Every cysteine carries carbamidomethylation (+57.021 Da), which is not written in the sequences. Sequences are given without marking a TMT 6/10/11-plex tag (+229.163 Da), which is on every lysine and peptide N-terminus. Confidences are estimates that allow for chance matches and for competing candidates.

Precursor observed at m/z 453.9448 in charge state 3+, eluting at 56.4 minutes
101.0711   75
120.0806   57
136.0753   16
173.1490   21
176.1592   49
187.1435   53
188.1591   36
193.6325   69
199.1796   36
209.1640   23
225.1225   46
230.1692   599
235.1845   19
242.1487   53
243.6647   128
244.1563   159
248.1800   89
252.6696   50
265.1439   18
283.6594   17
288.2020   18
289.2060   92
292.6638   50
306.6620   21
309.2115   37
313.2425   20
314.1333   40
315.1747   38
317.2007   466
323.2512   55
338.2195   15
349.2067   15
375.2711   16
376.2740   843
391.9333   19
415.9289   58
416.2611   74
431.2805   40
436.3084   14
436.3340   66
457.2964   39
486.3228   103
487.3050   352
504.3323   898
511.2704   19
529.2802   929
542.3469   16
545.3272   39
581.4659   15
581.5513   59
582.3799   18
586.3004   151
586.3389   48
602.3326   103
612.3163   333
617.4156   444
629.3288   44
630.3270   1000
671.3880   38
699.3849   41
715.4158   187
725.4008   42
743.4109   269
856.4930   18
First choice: SPDTILQK - confident
Mods: only the fixed ones; Molecular formula: C55[13C]8H108N12[15N]2O18; Precursor error: -3.6 ppm; Intensity explained: 81%; Bonds covered: 6 of 7; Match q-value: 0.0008; Precursor neutral mass: 1358.813 Da
Fragment assignments:
101.0711   75 [immonium Q]
120.0806   57 [none]
136.0753   16 [none]
173.1490   21 [none]
176.1592   49 [none]
187.1435   53 [none]
188.1591   36 [none]
193.6325   69 [none]
199.1796   36 [none]
209.1640   23 [none]
225.1225   46 [none]
230.1692   599 [whole tag]
235.1845   19 [none]
242.1487   53 [int(LQ)]
243.6647   128 [none]
244.1563   159 [y2-NH3++]
248.1800   89 [none]
252.6696   50 [y2++]
265.1439   18 [none]
283.6594   17 [none]
288.2020   18 [none]
289.2060   92 [a1]
292.6638   50 [none]
306.6620   21 [none]
309.2115   37 [y3++]
313.2425   20 [none]
314.1333   40 [int(PDT)]
315.1747   38 [none]
317.2007   466 [b1]
323.2512   55 [none]
338.2195   15 [none]
349.2067   15 [none]
375.2711   16 [none]
376.2740   843 [y1]
391.9333   19 [none]
415.9289   58 [none]
416.2611   74 [none]
431.2805   40 [none]
436.3084   14 [none]
436.3340   66 [none]
457.2964   39 [none]
486.3228   103 [y2-H2O]
487.3050   352 [y2-NH3]
504.3323   898 [y2]
511.2704   19 [b3-H2O]
529.2802   929 [b3]
542.3469   16 [none]
545.3272   39 [none]
581.4659   15 [none]
581.5513   59 [none]
582.3799   18 [none]
586.3004   151 [none]
586.3389   48 [none]
602.3326   103 [a4]
612.3163   333 [b4-H2O]
617.4156   444 [y3]
629.3288   44 [none]
630.3270   1000 [b4]
671.3880   38 [none]
699.3849   41 [none]
715.4158   187 [a5]
725.4008   42 [b5-H2O]
743.4109   269 [b5]
856.4930   18 [b6]

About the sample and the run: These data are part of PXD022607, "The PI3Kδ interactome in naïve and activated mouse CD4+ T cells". Derived from Mus musculus. The sample: material: CD4+ T cell blasts; extract: streptavidin affinity purification; mixed: p110δ-AviTag vs control pull-down, unstimulated vs TCR-stimulated. The protease here was trypsin. The instrument was Q Exactive Plus, and the fragmentation method was HCD.